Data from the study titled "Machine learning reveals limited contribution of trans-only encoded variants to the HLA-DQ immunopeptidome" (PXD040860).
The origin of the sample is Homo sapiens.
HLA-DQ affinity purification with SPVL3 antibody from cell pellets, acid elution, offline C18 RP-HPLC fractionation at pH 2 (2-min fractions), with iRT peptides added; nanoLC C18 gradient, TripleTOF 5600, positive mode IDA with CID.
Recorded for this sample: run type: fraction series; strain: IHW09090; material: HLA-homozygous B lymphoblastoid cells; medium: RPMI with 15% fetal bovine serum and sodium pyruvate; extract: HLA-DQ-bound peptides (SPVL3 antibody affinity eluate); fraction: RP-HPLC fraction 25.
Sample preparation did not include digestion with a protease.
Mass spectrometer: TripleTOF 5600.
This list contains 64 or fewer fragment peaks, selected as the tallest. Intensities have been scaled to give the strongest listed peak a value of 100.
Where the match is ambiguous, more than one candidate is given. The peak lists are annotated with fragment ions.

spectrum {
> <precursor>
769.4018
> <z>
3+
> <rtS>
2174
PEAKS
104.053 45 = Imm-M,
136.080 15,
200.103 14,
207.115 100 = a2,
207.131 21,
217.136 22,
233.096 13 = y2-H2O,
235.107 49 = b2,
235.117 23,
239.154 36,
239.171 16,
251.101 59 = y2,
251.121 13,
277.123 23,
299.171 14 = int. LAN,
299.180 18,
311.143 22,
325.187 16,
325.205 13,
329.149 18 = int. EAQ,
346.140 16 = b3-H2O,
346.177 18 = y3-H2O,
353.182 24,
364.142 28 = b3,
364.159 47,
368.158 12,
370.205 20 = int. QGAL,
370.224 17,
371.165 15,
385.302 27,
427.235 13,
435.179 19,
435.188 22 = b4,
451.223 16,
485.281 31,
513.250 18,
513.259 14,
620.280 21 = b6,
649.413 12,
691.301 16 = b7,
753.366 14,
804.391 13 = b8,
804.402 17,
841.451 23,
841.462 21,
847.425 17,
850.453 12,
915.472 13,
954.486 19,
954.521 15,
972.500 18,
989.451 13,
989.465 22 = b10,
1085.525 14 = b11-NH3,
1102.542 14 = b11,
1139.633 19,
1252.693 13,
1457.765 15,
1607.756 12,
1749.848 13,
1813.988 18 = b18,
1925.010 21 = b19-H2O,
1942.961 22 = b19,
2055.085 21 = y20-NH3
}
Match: SFEAQGALANIAVDKANLEIMT
Match confidence: 0.99
Chemical formula: C100H164N26O34S; Calculated mass: 2305.1624 Da; Intensity explained: 43%; Bonds covered: 11 of 21; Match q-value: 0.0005; Protein: HLA class II histocompatibility antigen, DR alpha chain (HLA-DRA, P01903); Observed mass: 2305.184 Da; Stretches of unproven order: S1-F2, Q5-G6, A9-N10, A12-L18, M21-T22